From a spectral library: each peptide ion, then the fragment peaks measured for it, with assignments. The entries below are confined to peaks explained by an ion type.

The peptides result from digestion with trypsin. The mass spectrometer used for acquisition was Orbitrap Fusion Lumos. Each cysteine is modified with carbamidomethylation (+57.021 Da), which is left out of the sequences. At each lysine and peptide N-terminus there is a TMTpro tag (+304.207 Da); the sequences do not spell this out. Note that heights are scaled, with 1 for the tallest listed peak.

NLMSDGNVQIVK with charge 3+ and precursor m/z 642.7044
203.066 [0.04] internal SD
228.133 [0.05] internal VQ
260.087 [0.05] internal SDG
287.098 [0.05] internal DGN
305.214 [0.10] tag ion
374.129 [0.07] internal SDGN
419.257 [0.19] b1
451.319 [0.84] y1
504.346 [0.06] a2
532.340 [0.58] b2
550.387 [1.00] y2
635.386 [0.04] a3
663.381 [0.63] b3
663.471 [0.40] y3
732.403 [0.03] b4-H2O
750.411 [0.19] b4
773.521 [0.04] y4-H2O
774.503 [0.14] y4-NH3
791.530 [0.21] y4
865.438 [0.20] b5
922.459 [0.18] b6
1008.507 [0.06] a7
1018.488 [0.04] b7-H2O
1019.478 [0.03] b7-NH3
1036.503 [0.58] b7
1107.579 [0.02] a8
1135.570 [0.14] b8
1263.636 [0.04] b9
Estimated confidence: confident